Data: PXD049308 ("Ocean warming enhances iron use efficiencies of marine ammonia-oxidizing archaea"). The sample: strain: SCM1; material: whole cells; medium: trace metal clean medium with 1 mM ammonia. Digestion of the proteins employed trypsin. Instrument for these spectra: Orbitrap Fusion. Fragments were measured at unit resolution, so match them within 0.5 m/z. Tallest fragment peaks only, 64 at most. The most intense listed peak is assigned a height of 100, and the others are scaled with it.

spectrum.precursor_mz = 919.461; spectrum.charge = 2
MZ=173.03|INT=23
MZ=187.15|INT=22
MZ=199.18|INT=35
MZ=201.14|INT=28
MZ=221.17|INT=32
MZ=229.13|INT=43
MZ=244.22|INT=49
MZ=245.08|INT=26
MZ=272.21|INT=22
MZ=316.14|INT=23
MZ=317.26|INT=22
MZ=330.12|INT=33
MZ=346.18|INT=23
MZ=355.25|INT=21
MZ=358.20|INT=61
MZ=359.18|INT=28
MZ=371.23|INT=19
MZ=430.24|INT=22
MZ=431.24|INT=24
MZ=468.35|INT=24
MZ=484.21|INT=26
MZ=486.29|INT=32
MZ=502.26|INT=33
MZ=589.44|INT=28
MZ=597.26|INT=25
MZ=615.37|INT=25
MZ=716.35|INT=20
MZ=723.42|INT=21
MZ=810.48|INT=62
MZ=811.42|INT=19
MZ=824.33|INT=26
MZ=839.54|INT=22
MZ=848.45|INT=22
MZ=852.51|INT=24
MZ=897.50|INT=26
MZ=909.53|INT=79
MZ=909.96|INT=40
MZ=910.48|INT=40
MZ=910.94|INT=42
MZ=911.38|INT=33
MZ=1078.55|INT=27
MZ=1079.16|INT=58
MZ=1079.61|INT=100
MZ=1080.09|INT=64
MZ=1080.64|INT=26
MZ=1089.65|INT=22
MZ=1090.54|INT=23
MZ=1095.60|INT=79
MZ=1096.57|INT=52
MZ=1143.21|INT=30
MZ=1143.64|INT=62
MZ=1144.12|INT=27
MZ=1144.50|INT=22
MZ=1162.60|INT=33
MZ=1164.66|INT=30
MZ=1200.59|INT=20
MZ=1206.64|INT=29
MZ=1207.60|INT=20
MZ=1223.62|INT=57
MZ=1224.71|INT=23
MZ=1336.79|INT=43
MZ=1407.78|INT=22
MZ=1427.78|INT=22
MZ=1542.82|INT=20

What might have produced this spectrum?
TAEEALQWVSDNLHPK [confident, 99%]

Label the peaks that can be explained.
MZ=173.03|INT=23 [b2]
MZ=187.15|INT=22 [none]
MZ=199.18|INT=35 [none]
MZ=201.14|INT=28 [none]
MZ=221.17|INT=32 [none]
MZ=229.13|INT=43 [none]
MZ=244.22|INT=49 [y2]
MZ=245.08|INT=26 [none]
MZ=272.21|INT=22 [none]
MZ=316.14|INT=23 [none]
MZ=317.26|INT=22 [none]
MZ=330.12|INT=33 [none]
MZ=346.18|INT=23 [none]
MZ=355.25|INT=21 [none]
MZ=358.20|INT=61 [none]
MZ=359.18|INT=28 [none]
MZ=371.23|INT=19 [none]
MZ=430.24|INT=22 [none]
MZ=431.24|INT=24 [b4]
MZ=468.35|INT=24 [none]
MZ=484.21|INT=26 [b5-H2O]
MZ=486.29|INT=32 [none]
MZ=502.26|INT=33 [b5]
MZ=589.44|INT=28 [none]
MZ=597.26|INT=25 [b6-H2O]
MZ=615.37|INT=25 [b6]
MZ=716.35|INT=20 [none]
MZ=723.42|INT=21 [y6]
MZ=810.48|INT=62 [y7]
MZ=811.42|INT=19 [y7 M+1]
MZ=824.33|INT=26 [none]
MZ=839.54|INT=22 [none]
MZ=848.45|INT=22 [none]
MZ=852.51|INT=24 [none]
MZ=897.50|INT=26 [none]
MZ=909.53|INT=79 [y8]
MZ=909.96|INT=40 [none]
MZ=910.48|INT=40 [none]
MZ=910.94|INT=42 [precursor-H2O++]
MZ=911.38|INT=33 [none]
MZ=1078.55|INT=27 [y9-NH3]
MZ=1079.16|INT=58 [none]
MZ=1079.61|INT=100 [none]
MZ=1080.09|INT=64 [none]
MZ=1080.64|INT=26 [none]
MZ=1089.65|INT=22 [none]
MZ=1090.54|INT=23 [none]
MZ=1095.60|INT=79 [y9]
MZ=1096.57|INT=52 [y9 M+1]
MZ=1143.21|INT=30 [none]
MZ=1143.64|INT=62 [none]
MZ=1144.12|INT=27 [none]
MZ=1144.50|INT=22 [none]
MZ=1162.60|INT=33 [none]
MZ=1164.66|INT=30 [none]
MZ=1200.59|INT=20 [none]
MZ=1206.64|INT=29 [y10-NH3]
MZ=1207.60|INT=20 [y10-NH3 M+1]
MZ=1223.62|INT=57 [y10]
MZ=1224.71|INT=23 [y10 M+1]
MZ=1336.79|INT=43 [y11]
MZ=1407.78|INT=22 [y12]
MZ=1427.78|INT=22 [none]
MZ=1542.82|INT=20 [none]

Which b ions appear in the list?
b2, b4, b5 and b6.